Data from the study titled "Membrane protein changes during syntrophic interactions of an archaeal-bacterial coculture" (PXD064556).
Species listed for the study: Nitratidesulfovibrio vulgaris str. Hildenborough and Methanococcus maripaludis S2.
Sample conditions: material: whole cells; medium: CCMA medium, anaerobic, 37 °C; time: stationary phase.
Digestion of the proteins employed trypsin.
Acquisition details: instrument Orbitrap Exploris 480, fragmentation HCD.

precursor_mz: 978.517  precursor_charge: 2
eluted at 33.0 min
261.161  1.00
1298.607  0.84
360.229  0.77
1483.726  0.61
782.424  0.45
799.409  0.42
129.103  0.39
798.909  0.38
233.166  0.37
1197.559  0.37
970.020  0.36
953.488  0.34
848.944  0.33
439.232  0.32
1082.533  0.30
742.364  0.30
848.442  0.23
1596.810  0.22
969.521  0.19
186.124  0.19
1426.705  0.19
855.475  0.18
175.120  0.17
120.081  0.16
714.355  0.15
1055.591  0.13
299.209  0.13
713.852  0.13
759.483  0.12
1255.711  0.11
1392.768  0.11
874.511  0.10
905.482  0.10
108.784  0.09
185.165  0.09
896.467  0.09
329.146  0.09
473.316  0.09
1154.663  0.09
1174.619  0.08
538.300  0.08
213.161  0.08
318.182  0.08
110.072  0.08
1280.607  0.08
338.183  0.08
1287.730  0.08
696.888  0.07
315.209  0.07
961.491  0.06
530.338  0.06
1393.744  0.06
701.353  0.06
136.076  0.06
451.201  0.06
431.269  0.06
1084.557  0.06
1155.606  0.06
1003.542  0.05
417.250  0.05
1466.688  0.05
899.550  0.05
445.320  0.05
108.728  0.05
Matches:
#1 FLVLGKTDEGNPFVTYR, probability 0.99
Modified residues: none
Monoisotopic mass: 1955.0153 Da
Intensity explained: 82%
Source protein: IMP cyclohydrolase (purO, Q6LXN9)
Location: 6-22
Species: Methanococcus maripaludis
Measured neutral mass: 1955.019 Da
Fragment matches: 120.08 = immonium F, 136.08 = immonium Y, 175.12 = y1, 185.17 = internal-LV-CO, 186.12 = internal-GK, 213.16 = internal-LV, 233.17 = a2, 261.16 = b2, 299.21 = internal-LGK, 338.18 = y2, 360.23 = b3, 439.23 = y3, 445.32 = a4, 473.32 = b4, 530.34 = b5, 538.30 = y4, 701.35 = b13-NH3²⁺, 713.85 = y12²⁺, 714.36 = y12²⁺ M+1, 742.36 = y13²⁺, 759.48 = b7, 782.42 = y6, 798.91 = y14²⁺, 799.41 = y14²⁺ M+1, 848.44 = y15²⁺, 848.94 = y15²⁺ M+1, 874.51 = b8, 896.47 = y7, 953.49 = y8, 969.52 = precursor-H2O²⁺, 970.02 = precursor-H2O²⁺ M+1, 1003.54 = b9, 1082.53 = y9, 1174.62 = b11, 1197.56 = y10, 1280.61 = y11-H2O, 1298.61 = y11, 1426.71 = y12, 1466.69 = y13-NH3, 1483.73 = y13, 1596.81 = y14